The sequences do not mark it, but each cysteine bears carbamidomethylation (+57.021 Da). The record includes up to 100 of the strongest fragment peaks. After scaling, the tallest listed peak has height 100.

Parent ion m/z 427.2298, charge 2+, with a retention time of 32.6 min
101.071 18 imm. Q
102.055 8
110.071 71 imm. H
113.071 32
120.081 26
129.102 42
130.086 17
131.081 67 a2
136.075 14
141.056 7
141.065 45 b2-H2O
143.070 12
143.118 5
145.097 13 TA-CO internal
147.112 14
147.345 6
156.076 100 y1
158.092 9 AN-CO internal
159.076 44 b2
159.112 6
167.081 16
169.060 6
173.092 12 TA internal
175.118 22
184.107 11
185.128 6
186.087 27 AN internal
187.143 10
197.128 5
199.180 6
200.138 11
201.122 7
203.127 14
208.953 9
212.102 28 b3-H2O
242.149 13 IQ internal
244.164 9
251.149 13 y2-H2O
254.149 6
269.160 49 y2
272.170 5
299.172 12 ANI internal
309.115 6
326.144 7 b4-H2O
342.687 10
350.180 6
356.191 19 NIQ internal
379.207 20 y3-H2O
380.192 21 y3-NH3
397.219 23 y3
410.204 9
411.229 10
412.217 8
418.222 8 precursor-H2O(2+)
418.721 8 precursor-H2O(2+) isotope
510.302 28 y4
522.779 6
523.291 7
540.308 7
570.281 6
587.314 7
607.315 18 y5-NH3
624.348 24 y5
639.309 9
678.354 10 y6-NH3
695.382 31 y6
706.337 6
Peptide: GTANIQLH 99%
Elemental formula: C36H60N12O12
Protein: Basigin (BSG, P35613)
Location: 211-218
Specificity: one end was not made by the enzyme

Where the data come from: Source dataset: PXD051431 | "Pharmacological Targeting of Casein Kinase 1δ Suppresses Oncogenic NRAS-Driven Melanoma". The material is from Homo sapiens. Sample conditions: material: cells; treatment: bait: FLAG-S-USP46; extract: tandem affinity purification (anti-FLAG then S-protein). Cleavage enzyme: trypsin. The peptide ions were fragmented by HCD; the mass spectrometer was Q Exactive.